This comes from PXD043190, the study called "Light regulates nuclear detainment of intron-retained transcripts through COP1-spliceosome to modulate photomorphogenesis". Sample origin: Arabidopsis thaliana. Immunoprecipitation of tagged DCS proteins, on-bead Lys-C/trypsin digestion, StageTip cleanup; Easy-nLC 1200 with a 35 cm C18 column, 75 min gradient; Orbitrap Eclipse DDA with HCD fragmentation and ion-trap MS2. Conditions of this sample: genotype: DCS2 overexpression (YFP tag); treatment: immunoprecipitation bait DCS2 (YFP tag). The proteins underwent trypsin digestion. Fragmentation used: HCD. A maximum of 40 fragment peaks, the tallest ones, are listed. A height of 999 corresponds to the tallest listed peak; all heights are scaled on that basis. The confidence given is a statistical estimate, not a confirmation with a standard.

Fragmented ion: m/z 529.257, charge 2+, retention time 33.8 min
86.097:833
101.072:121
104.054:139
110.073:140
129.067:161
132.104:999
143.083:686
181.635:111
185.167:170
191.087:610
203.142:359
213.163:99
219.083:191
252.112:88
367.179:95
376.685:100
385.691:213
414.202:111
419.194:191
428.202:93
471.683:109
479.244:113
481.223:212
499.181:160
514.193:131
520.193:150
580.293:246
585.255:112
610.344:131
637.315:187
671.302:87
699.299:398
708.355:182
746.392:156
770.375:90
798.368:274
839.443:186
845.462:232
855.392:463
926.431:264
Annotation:
- imm L/I, 86.097
- imm Q, 101.072
- imm M, 104.054
- imm H, 110.073
- int. GA, 129.067
- y1, 132.104
- a2, 191.087
- y2, 203.142
- b2, 219.083
- int. HN, 252.112
- int. TQH, 367.179
- b8-H2O^2, 419.194
- b8^2, 428.202
- int. QHNV, 479.244
- int. TQHN, 481.223
- b5, 585.255
- y6, 610.344
- a6, 671.302
- b6, 699.299
- a7, 770.375
- b7, 798.368
- y8, 839.443
- b8, 855.392
- b9, 926.431
Proposed peptide: SMTQHNVGAL
Assignment confidence: almost certain
PTMs: none | Chemical formula: C43H72N14O15S | Theoretical neutral mass: 1056.5022 Da | Explained intensity: 68% | Cleavages seen: 7 of 9 | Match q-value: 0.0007 | Neutral mass: 1056.499 Da | Peptide ends: one end was not made by the enzyme | Stretches of unproven order: S1-M2, T3-Q4